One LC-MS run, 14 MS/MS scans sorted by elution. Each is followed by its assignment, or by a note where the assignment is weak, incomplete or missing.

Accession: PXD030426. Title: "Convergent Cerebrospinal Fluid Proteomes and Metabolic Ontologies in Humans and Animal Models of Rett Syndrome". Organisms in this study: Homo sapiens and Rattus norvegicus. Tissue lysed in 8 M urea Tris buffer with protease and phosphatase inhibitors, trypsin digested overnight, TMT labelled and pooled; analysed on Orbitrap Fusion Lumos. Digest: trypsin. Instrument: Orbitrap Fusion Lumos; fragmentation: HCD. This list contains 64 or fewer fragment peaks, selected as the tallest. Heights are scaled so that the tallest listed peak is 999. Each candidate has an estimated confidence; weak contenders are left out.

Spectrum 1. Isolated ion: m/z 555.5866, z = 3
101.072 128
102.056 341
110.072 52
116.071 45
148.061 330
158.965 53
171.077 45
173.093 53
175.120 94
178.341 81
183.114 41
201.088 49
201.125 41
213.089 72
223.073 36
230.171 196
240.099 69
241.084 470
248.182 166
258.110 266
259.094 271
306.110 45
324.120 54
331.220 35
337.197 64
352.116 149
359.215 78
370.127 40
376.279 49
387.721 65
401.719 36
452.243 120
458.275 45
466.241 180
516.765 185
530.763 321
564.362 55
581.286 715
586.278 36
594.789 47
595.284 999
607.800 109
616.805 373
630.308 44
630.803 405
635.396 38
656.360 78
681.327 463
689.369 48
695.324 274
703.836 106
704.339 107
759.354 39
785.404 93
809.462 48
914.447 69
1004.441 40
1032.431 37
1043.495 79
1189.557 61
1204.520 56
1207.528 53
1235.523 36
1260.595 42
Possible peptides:
- (+229.16)-ESAREEEEAEQE (prob. 99%)
Mods: a TMT 6/10/11-plex tag on the N-terminus; Molecular formula: C63[13C]4H106N17[15N]O31; Mass error: +0.2 ppm
Peak labels: 101.072 imm. Q; 102.056 imm. E; 148.061 y1; 173.093 internal-EA-CO; 201.088 internal-EA; 230.171 cleaved tag; 258.110 y2-H2O; 259.094 y2-NH3; 331.220 a1; 337.197 b4 2+; 359.215 b1; 401.719 b5 2+; 466.241 b6 2+; 530.763 b7 2+; 586.278 b8-H2O 2+; 595.284 b8 2+; 630.803 b9 2+; 656.360 b4-NH3; 695.324 b10 2+; 759.354 b11 2+; 785.404 b5-NH3; 914.447 b6-NH3; 1043.495 b7-NH3; 1189.557 b8; 1260.595 b9

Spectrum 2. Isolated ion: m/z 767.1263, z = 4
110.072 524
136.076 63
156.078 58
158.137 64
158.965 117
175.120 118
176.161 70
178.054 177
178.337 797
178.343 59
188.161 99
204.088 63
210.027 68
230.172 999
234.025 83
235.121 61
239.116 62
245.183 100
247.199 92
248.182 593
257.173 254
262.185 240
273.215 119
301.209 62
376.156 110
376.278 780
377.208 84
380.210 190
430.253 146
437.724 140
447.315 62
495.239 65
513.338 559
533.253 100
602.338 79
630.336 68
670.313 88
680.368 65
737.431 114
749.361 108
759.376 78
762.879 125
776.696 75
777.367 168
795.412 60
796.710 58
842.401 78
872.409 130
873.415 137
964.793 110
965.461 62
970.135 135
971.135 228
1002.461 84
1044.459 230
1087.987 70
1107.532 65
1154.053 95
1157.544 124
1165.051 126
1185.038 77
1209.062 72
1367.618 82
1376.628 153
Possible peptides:
- (+229.16)-AEAEENEK(+229.16)ETAVSTEDDSHHK(+229.16) and a sodium ion in place of a proton (+21.982 Da), position not fixed by the fragments (prob. 90%)
Peak labels: 110.072 imm. H; 230.172 cleaved tag; 257.173 y2 2+; 273.215 a1; 301.209 b1; 376.278 y1; 430.253 b2; 495.239 y6 2+; 513.338 y2; 602.338 a4; 630.336 b4; 680.368 b8 2+; 737.431 y4; 759.376 b5; 762.879 precursor-NH3 4+; 795.412 b10 2+; 873.415 b6; 1002.461 b7; 1107.532 b16 2+; 1165.051 b17 2+

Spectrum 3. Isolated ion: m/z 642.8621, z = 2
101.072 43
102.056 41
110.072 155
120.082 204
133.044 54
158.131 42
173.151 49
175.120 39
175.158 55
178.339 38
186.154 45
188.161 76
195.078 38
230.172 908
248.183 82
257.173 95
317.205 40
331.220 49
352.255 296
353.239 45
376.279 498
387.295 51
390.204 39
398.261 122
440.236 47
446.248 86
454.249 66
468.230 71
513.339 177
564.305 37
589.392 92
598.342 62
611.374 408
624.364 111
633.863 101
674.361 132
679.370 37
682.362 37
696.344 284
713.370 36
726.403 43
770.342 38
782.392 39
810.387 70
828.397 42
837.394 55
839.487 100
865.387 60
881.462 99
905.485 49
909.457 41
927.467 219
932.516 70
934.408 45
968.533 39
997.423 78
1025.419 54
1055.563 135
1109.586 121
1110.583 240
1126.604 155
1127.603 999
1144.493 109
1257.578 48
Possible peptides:
- (+229.16)-SEIDNVK(+229.16) with a sodium ion in place of a proton (+21.982 Da) (unlocalised) (prob. 90%)
Peak labels: 102.056 imm. E; 230.172 cleaved tag; 317.205 b1; 376.279 y1; 446.248 b2; 589.392 y3; 633.863 precursor-H2O 2+; 696.344 b4; 726.403 y4; 782.392 a5; 810.387 b5; 839.487 y5; 881.462 a6; 909.457 b6; 968.533 y6

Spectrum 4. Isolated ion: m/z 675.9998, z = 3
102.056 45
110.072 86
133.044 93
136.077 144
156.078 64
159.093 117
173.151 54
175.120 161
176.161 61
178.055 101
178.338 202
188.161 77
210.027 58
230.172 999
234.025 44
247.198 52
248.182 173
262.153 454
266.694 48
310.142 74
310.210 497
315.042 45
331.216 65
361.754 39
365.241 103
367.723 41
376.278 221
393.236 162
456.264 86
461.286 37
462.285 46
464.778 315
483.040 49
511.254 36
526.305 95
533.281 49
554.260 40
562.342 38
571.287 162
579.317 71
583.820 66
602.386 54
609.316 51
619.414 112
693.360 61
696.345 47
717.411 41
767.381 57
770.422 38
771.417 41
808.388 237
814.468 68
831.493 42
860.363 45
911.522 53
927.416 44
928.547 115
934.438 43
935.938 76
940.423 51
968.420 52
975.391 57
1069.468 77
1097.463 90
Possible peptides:
- (+229.16)-K(+229.16)YWN(+0.98)DC(+57.02)EPPDSR (prob. 40%)
Peak labels: 102.056 imm. E; 133.044 imm. C(cam); 136.077 imm. Y; 159.093 imm. W; 175.120 y1; 230.172 cleaved tag; 262.153 y2; 526.305 b4 2+; 554.260 y5-NH3; 571.287 y5; 583.820 b5 2+; 860.363 y7; 975.391 y8

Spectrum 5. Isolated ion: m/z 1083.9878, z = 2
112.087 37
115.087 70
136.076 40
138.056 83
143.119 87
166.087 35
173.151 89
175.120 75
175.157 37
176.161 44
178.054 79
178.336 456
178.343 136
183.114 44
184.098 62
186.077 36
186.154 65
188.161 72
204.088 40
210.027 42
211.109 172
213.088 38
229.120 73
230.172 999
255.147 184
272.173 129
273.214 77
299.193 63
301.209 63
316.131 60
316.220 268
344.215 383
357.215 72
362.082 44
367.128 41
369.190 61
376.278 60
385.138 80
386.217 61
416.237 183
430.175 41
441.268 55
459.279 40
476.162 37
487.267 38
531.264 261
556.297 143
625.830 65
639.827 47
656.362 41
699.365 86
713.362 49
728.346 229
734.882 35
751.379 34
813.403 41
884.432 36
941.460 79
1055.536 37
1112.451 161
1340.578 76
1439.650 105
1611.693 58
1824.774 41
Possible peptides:
- (+229.16)-NPDGDVGGPW(+31.99)C(+57.02)YTTNPR (prob. 90%)
Mods: a TMT 6/10/11-plex tag on the N-terminus, dioxidation on W10 and carbamidomethylation on C11; Molecular formula: C89[13C]4H136N25[15N]O32S; Mass error: -1.3 ppm
Peak labels: 112.087 imm. R-NH3; 136.076 imm. Y; 175.120 y1; 230.172 cleaved tag; 255.147 y2-NH3; 272.173 y2; 316.220 a1; 344.215 b1; 369.190 y3-NH3; 385.138 internal-PDGD; 386.217 y3; 430.175 internal-GGPW(+31.99); 441.268 b2; 476.162 internal-PW(+31.99)C(+57.02); 487.267 y4; 556.297 b3; 728.346 b5; 751.379 y6; 884.432 b7; 941.460 b8; 1112.451 y8-NH3; 1340.578 y11; 1439.650 y12; 1611.693 y14

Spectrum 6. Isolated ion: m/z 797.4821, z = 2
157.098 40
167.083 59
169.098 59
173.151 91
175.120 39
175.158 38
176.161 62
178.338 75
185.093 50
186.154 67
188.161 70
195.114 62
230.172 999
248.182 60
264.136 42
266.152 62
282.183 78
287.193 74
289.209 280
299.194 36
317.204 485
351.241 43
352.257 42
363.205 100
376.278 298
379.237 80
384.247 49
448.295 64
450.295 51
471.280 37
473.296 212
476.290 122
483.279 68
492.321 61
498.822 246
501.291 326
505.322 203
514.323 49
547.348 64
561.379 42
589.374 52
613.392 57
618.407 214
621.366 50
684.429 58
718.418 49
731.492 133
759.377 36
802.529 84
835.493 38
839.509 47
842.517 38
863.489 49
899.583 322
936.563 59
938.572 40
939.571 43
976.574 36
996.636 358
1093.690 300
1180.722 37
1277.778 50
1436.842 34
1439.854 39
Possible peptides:
- (+229.16)-SPSPPPALLEK(+229.16) (prob. 99%)
Mods: a TMT 6/10/11-plex tag on the N-terminus and a TMT 6/10/11-plex tag on K11; Molecular formula: C68[13C]8H126N14[15N]2O20; Mass error: -2.9 ppm
Peak labels: 157.098 internal-PS-CO; 167.083 internal-PS-H2O; 169.098 internal-PA; 185.093 internal-PS; 195.114 internal-PP; 230.172 cleaved tag; 266.152 internal-PPA; 282.183 internal-PAL; 289.209 a1; 317.204 b1; 363.205 internal-PPPA; 376.278 y1; 379.237 internal-PPAL; 450.295 y6 2+; 473.296 a3; 476.290 internal-PPPAL; 483.279 b3-H2O; 492.321 internal-PPALL; 498.822 y7 2+; 501.291 b3; 505.322 y2; 547.348 y8 2+; 589.374 internal-PPPALL; 618.407 y3; 621.366 internal-PPALLE; 731.492 y4; 802.529 y5; 835.493 a7; 863.489 b7; 899.583 y6; 976.574 b8; 996.636 y7; 1093.690 y8; 1180.722 y9; 1277.778 y10

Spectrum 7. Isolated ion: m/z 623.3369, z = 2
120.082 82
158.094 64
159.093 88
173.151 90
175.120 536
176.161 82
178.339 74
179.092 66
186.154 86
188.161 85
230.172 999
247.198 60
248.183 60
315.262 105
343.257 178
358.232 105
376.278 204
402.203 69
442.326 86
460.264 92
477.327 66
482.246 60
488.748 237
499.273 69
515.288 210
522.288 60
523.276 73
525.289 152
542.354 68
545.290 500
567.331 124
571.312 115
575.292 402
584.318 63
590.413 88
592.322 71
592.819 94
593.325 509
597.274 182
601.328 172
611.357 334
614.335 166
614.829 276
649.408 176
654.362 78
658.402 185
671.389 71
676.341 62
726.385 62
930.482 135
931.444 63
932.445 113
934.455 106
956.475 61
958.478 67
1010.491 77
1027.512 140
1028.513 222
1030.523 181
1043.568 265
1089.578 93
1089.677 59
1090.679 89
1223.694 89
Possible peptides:
- (+229.16)-TEDTIFLR, carrying a sodium ion in place of a proton (+21.982 Da) at an undetermined site (prob. 55%)
Peak labels: 120.082 imm. F; 158.094 y1-NH3; 175.120 y1; 230.172 cleaved tag; 460.264 b2; 597.274 b3; 614.335 precursor-H2O 2+; 614.829 precursor-NH3 2+; 649.408 y5; 930.482 a6; 958.478 b6

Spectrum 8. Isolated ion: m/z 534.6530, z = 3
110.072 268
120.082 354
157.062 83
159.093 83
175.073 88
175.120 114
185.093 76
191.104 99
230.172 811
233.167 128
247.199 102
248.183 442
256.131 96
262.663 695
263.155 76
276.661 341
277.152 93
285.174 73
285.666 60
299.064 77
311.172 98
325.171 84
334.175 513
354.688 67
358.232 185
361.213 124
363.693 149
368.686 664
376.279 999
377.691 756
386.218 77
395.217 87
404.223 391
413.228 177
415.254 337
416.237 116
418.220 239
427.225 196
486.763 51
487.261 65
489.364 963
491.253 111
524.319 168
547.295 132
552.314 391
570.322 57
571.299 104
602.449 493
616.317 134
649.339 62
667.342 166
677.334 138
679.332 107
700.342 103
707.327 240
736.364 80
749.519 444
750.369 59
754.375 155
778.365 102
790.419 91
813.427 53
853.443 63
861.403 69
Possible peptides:
- (+229.16)-QGHN(+0.98)SVFLIK(+229.16) (prob. 99%)
Mods: a TMT 6/10/11-plex tag on the N-terminus, deamidation on N4 and a TMT 6/10/11-plex tag on K10; Molecular formula: C68[13C]8H122N16[15N]2O19; Mass error: +1.8 ppm
Peak labels: 110.072 imm. H; 120.082 imm. F; 230.172 cleaved tag; 276.661 b3 2+; 325.171 b4-H2O 2+; 334.175 b4 2+; 358.232 b1; 368.686 b5-H2O 2+; 376.279 y1; 377.691 b5 2+; 415.254 b2; 418.220 b6-H2O 2+; 427.225 b6 2+; 489.364 y2; 524.319 a3; 552.314 b3; 602.449 y3; 667.342 b4; 736.364 b5-H2O; 749.519 y4; 754.375 b5; 853.443 b6

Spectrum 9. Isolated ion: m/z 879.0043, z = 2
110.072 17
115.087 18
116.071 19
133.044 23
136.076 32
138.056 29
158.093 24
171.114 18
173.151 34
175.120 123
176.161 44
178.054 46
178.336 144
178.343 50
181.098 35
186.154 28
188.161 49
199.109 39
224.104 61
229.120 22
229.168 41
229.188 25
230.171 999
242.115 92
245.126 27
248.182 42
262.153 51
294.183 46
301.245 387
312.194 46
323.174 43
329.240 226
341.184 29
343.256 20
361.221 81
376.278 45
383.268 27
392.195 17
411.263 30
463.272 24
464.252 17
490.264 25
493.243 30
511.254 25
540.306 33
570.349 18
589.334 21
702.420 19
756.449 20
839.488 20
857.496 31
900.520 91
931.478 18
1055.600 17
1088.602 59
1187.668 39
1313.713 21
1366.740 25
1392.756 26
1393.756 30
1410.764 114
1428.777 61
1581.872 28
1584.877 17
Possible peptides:
- (+229.16)-VP(+15.99)QVSTPTLVEVSR (prob. 65%)
Peak labels: 158.093 y1-NH3; 175.120 y1; 230.171 cleaved tag; 245.126 y2-NH3; 262.153 y2; 294.183 internal-PTL-H2O; 301.245 a1; 312.194 internal-PTL; 329.240 b1; 341.184 internal-P(+15.99)QV; 361.221 y3; 411.263 internal-PTLV; 490.264 y4; 540.306 internal-PTLVE; 570.349 b3; 589.334 y5; 702.420 y6; 756.449 b5; 839.488 b6-H2O; 857.496 b6; 900.520 y8; 1055.600 b8; 1088.602 y10; 1187.668 y11; 1410.764 y13-H2O; 1428.777 y13

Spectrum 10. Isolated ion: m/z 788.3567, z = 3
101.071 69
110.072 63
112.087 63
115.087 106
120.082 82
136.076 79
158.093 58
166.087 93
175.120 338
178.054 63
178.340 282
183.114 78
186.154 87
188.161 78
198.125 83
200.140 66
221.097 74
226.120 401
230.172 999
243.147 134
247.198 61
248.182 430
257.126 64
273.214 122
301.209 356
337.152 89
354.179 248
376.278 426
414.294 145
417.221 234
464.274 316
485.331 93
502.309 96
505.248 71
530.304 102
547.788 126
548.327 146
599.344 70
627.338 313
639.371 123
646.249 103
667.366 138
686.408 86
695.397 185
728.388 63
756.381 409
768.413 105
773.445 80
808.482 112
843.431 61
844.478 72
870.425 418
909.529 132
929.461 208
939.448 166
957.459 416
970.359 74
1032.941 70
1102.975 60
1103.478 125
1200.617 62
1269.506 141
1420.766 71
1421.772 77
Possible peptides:
- (+229.16)-ALASGGSALDAVESGC(+57.02)AMC(+57.02)ER with a sodium ion in place of a proton (+21.982 Da); the site is not settled (prob. 40%)
Peak labels: 112.087 imm. R-NH3; 158.093 y1-NH3; 175.120 y1; 230.172 cleaved tag; 273.214 a1; 301.209 b1; 414.294 b2; 485.331 b3; 686.408 b6; 773.445 b7; 844.478 b8; 970.359 y8; 1269.506 y11

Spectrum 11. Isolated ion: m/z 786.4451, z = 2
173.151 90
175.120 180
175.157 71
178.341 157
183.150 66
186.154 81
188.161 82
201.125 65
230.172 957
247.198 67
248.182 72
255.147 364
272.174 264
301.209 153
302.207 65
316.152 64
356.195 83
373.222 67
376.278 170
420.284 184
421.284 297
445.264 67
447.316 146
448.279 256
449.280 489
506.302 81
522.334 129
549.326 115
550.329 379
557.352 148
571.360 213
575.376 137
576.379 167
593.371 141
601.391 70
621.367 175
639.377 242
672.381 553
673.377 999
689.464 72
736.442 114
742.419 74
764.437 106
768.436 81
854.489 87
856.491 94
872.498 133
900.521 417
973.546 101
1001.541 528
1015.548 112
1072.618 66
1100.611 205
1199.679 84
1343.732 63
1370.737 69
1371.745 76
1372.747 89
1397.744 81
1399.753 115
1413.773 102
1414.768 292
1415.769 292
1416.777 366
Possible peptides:
- (+229.16)-VK(+100.02)DISEVVTPR (prob. 90%)
Mods: a TMT 6/10/11-plex tag on the N-terminus and succinylation on K2; Molecular formula: C66[13C]4H119N16[15N]O23; Mass error: -0.8 ppm
Peak labels: 175.120 y1; 230.172 cleaved tag; 255.147 y2-NH3; 272.174 y2; 316.152 internal-DIS; 356.195 y3-NH3; 373.222 y3; 557.352 b2; 571.360 y5; 672.381 b3; 768.436 b4-NH3; 854.489 b5-H2O; 872.498 b5; 900.521 y8; 973.546 a6; 1001.541 b6; 1015.548 y9; 1072.618 a7; 1100.611 b7; 1199.679 b8

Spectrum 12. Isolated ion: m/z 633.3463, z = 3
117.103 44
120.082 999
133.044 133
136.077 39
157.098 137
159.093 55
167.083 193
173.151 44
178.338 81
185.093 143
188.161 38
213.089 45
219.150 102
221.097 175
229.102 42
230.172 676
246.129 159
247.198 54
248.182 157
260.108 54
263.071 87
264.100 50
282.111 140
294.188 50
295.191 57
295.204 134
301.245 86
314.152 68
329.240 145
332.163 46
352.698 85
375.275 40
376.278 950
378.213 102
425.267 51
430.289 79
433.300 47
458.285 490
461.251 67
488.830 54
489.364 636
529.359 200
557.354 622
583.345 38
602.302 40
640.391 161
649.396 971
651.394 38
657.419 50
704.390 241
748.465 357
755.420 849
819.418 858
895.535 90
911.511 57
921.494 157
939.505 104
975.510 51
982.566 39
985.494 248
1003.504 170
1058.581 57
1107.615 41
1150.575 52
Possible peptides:
- (+229.16)-VEVM(+15.99)DPSFVC(+57.02)LK(+229.16) (prob. 99%)
Mods: a TMT 6/10/11-plex tag on the N-terminus, oxidation on M4, carbamidomethylation on C10 and a TMT 6/10/11-plex tag on K12; Molecular formula: C79[13C]8H142N16[15N]2O24S2; Mass error: +4.0 ppm
Peak labels: 120.082 imm. F; 133.044 imm. C(cam); 157.098 internal-PS-CO; 167.083 internal-PS-H2O; 185.093 internal-PS; 213.089 internal-DP; 230.172 cleaved tag; 260.108 internal-VC(+57.02); 263.071 internal-M(+15.99)D; 301.245 a1; 314.152 internal-PSF-H2O; 329.240 b1; 332.163 internal-PSF; 376.278 y1; 430.289 a2; 458.285 b2; 489.364 y2; 529.359 a3; 557.354 b3; 640.391 b4-CH4SO; 649.396 y3; 704.390 b4; 748.465 y4; 755.420 b5-CH4SO; 819.418 b5; 895.535 y5; 939.505 b7-CH4SO; 975.510 a7; 982.566 y6; 985.494 b7-H2O; 1003.504 b7; 1150.575 b8

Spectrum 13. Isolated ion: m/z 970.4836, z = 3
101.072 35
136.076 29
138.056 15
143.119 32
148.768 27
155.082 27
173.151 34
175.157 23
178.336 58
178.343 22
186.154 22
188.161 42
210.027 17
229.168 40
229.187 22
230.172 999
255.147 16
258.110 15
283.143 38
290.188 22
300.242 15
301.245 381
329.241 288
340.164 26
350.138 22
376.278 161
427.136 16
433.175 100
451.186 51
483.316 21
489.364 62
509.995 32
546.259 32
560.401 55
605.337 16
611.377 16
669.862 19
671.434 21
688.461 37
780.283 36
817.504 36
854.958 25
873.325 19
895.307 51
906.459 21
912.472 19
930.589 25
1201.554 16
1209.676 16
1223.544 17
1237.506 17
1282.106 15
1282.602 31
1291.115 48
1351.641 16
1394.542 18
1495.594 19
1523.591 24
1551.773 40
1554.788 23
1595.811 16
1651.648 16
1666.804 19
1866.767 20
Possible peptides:
- (+229.16)-VPGQGSSEDDLQEEEQIEQAIK(+229.16) plus a sodium ion in place of a proton (+21.982 Da), site not determined (prob. 90%)
Peak labels: 101.072 imm. Q; 230.172 cleaved tag; 283.143 internal-PGQ; 301.245 a1; 329.241 b1; 340.164 internal-PGQG; 376.278 y1; 483.316 b3; 489.364 y2; 560.401 y3; 605.337 y8 2+; 611.377 b4; 669.862 y9 2+; 671.434 y4-NH3; 688.461 y4; 817.504 y5; 854.958 y12 2+; 912.472 y13 2+; 930.589 y6; 1201.554 b10; 1209.676 y8; 1282.106 y21-H2O 2+; 1282.602 y21-NH3 2+; 1291.115 y21 2+; 1595.811 y11

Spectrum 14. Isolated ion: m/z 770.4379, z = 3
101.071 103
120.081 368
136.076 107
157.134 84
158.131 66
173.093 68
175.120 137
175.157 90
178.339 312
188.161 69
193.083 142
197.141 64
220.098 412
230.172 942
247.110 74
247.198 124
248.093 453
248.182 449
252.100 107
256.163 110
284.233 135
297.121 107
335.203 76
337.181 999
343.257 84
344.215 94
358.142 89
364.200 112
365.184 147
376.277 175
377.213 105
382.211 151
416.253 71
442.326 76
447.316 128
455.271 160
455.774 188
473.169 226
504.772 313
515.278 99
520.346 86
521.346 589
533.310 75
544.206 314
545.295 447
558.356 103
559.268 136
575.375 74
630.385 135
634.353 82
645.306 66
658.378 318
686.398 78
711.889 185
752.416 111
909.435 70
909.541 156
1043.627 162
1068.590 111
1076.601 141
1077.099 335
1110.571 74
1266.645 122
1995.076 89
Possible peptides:
- (+229.16)-NK(+229.16)LNDLEDALQQAK(+229.16) + a sodium ion in place of a proton (+21.982 Da) (site open) (prob. 40%)
Peak labels: 101.071 imm. Q; 230.172 cleaved tag; 344.215 b1; 376.277 y1; 447.316 y2; 575.375 y3; 711.889 b8 2+; 1043.627 b5